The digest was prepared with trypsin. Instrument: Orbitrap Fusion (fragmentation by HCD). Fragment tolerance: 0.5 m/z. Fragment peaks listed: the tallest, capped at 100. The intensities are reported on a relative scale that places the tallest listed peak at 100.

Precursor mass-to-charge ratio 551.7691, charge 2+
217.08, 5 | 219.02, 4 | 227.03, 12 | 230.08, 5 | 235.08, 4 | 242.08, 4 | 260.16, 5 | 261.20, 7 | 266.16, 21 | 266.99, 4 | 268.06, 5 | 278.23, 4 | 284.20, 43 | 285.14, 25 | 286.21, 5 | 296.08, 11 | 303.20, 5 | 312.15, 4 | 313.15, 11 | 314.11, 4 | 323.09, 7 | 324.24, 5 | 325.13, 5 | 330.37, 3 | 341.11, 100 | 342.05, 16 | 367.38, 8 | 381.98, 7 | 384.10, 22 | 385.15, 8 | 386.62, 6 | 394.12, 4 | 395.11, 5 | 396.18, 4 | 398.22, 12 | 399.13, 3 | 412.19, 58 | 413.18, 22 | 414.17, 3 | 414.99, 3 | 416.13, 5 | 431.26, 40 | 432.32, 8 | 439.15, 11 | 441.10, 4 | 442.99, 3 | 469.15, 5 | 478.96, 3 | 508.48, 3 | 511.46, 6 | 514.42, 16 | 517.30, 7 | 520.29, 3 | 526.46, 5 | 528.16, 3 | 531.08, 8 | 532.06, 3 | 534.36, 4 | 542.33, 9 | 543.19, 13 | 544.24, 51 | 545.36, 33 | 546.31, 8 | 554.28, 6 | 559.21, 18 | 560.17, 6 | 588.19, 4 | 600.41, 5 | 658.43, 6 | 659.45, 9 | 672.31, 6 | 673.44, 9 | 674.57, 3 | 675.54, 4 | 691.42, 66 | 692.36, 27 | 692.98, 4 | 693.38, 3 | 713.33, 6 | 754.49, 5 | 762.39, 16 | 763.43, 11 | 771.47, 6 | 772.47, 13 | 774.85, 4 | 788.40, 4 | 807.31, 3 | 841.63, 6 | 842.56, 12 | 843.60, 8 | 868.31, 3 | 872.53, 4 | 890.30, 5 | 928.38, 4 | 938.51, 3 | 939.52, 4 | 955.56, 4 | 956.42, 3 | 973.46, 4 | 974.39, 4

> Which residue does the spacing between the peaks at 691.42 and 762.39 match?
Here the gap is 70.97, a match for alanine (A) with its residue mass of 71.04.

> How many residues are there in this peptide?
A total of 10 residues.

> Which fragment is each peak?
{"303.20": "y2+ +QR", "431.26": "y3+ +Q", "544.24": "y4+ +L", "691.42": "y5+ +M(ox)", "762.39": "y6+ +A", "341.11": "b4+", "412.19": "b5+ +A", "559.21": "b6+ +M(ox)", "672.31": "b7+ +L", "928.38": "b9+ +QQ", "514.42": "y9-H2O++", "323.09": "b4-H2O+", "313.15": "a4+", "432.32": "y3+ isotope", "560.17": "b6+ isotope", "692.36": "y5+ isotope"}

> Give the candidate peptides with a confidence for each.
GGPEAM(ox)LQQR
Confidence in the match: 99%

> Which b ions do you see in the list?
b4, b5, b6, b7 and b9.

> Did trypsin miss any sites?
Missed sites: 0.

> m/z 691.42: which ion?
m/z 691.42 is y5+: the last 5 residues (MLQQR), charge 1+.